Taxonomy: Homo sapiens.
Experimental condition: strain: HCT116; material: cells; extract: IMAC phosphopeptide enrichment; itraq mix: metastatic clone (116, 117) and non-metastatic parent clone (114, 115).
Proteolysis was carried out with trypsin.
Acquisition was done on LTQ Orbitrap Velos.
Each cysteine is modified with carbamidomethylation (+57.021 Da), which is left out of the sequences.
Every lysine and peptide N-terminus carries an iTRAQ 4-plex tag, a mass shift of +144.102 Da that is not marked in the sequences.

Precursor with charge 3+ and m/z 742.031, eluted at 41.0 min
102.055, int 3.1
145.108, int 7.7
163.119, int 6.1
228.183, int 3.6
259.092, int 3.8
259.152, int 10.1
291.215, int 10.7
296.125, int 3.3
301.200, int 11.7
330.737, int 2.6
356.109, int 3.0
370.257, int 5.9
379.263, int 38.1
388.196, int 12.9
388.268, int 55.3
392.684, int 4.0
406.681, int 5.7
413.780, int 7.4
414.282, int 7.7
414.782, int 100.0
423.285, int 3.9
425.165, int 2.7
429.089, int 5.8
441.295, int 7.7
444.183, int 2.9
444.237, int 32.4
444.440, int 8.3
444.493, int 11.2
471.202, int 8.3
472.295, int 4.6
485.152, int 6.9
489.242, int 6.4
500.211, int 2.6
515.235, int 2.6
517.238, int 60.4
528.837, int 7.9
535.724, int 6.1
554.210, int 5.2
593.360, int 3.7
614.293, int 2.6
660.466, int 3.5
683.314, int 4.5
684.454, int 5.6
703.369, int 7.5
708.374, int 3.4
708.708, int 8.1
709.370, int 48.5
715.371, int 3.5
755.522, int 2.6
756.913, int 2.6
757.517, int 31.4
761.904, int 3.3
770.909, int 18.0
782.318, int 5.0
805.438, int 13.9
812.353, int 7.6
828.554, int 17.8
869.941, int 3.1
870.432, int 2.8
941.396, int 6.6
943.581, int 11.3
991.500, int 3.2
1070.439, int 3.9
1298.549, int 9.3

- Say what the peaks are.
  immonium E 102.055 | tag ion 145.108 | internal EE 259.092 | b1 259.152 | y1 291.215 | y3^2+ 330.737 | y2-H2O 370.257 | y4^2+ 379.263 | b2 388.196 | y2 388.268 | y5^2+ 414.782 | internal APK 441.295 | y6^2+ 472.295 | a3 489.242 | b3-NH3 500.211 | b3 517.238 | y7^2+ 528.837 | y8^2+ 593.360 | b4 614.293 | y3 660.466 | b5-H3PO4 683.314 | p-H3PO4^3+ 709.370 | y11-H3PO4^2+ 756.913 | y4 757.517 | y12-H3PO4^2+ 805.438 | b6-H3PO4 812.353 | y5 828.554 | b7-H3PO4 941.396 | y6 943.581 | b8-H3PO4 1070.439 | b10-H3PO4 1298.549

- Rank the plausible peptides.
  NEEPS[Phospho]EEEIDAPKPK
Certainty: 99%

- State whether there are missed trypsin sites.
  No.

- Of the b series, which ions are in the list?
  b1, b2, b3 and b4.